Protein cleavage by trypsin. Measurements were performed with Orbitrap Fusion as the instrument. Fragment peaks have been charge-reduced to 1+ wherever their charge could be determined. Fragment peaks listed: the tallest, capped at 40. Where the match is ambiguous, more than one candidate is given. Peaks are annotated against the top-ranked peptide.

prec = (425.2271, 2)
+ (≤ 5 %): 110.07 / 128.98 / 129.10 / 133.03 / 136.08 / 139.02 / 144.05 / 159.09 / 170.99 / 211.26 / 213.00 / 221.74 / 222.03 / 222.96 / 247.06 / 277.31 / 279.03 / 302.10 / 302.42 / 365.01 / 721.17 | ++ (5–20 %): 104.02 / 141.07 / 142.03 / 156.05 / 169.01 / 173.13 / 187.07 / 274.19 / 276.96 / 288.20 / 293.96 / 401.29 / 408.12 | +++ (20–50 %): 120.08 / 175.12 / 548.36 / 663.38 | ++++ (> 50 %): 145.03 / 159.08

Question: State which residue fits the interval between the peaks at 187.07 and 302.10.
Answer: The match is aspartate (D): gap 115.03, residue mass 115.03.

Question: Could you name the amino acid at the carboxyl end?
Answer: Residue: arginine (R).

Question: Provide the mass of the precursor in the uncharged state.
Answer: By the relation M = (m/z − 1.00728) × 2, M is 848.440 Da.

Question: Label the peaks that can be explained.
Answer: 159.08 -> a2 | 663.38 -> y5 | 120.08 -> immonium F | 548.36 -> y4 | 175.12 -> y1 | 187.07 -> b2 | 401.29 -> y3 | 288.20 -> y2 | 302.10 -> b3

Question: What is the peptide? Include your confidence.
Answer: DADFLLR - 0.98

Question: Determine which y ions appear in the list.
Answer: y1, y2, y3, y4 and y5.